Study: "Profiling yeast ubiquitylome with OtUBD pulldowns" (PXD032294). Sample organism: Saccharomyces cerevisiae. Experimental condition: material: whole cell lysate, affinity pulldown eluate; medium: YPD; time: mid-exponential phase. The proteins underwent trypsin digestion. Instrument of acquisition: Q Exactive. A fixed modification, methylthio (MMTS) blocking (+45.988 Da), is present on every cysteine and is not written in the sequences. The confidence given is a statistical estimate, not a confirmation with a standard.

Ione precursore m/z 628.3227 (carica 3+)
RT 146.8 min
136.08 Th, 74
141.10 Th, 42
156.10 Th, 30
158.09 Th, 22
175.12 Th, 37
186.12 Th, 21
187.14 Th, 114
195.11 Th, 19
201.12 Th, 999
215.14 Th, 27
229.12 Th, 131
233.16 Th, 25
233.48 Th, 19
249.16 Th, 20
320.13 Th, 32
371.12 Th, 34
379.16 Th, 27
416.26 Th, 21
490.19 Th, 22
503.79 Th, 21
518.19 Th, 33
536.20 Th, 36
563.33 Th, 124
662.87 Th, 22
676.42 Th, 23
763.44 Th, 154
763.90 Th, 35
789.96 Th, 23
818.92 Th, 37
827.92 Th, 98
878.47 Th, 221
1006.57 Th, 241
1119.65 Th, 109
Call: DIESDGFIKDSLFQIR, probability 0.99
Formula: C84H131N21O28 | Monoisotopic mass: 1881.9472 Da | Bonds covered: 9 of 15 | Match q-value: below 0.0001 | Neutral mass: 1881.946 Da | Order not fixed by the main ion series: D1-I2, E3-F7, Q14-I15
Matched peaks: 201.12: a_2 | 1006.57: y_8 | 878.47: y_7 | 763.44: y_6 | 229.12: b_2 | 563.33: y_4 | 1119.65: y_9 | 827.92: y_14++ | 175.12: y_1 | 818.92: y_14-H2O++ | 320.13: DGF internal | 676.42: y_5 | 158.09: y_1-NH3 | 416.26: y_3 | 503.79: y_8++